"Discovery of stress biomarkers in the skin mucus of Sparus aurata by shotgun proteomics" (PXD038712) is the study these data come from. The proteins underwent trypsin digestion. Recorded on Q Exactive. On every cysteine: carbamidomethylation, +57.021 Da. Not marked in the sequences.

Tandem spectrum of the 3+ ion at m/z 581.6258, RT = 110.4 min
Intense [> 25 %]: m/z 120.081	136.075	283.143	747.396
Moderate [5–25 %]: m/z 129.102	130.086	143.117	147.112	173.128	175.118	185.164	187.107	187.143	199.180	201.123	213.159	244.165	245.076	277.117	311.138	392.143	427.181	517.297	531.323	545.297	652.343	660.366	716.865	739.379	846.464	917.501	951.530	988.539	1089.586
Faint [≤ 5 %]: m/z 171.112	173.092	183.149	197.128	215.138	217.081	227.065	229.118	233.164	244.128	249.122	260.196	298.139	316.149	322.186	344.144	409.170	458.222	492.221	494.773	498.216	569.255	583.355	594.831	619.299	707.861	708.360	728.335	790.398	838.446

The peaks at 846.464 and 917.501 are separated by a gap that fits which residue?
Gap: 71.037 | Match: alanine (A) | Residue mass: 71.037

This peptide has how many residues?
15 residues.

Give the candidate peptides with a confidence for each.
YFEDVTAAVSELRDK (0.99)

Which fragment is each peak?
120.081 = F immonium | 129.102 = y1-H2O | 130.086 = y1-NH3 | 136.075 = Y immonium | 143.117 = int(AV-CO) | 147.112 = y1 | 171.112 = int(AV) | 173.092 = int(TA) | 173.128 = int(VT-CO) | 187.107 = int(VS) | 201.123 = int(VT) | 217.081 = int(SE) | 227.065 = int(ED-H2O) | 244.128 = y2-H2O | 245.076 = int(ED) | 249.122 = int(FE-CO) | 277.117 = int(FE) | 283.143 = a2 | 298.139 = int(DVT-H2O) | 311.138 = b2 | 316.149 = int(DVT) | 344.144 = int(EDV) | 392.143 = int(FED) | 494.773 = y9²⁺ | 531.323 = y4 | 545.297 = y10²⁺ | 594.831 = y11²⁺ | 652.343 = y12²⁺ | 660.366 = y5 | 707.861 = y13-H2O²⁺ | 708.360 = y13-H2O²⁺ isotope | 716.865 = y13²⁺ | 747.396 = y6 | 790.398 = y14²⁺ | 846.464 = y7 | 917.501 = y8 | 988.539 = y9 | 1089.586 = y10

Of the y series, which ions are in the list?
y1, y4, y5, y6, y7, y8, y9, y10, y11, y12, y13 and y14.

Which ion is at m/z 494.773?
That peak, m/z 494.773, is y9²⁺: the last 9 residues (AAVSELRDK), charge 2+.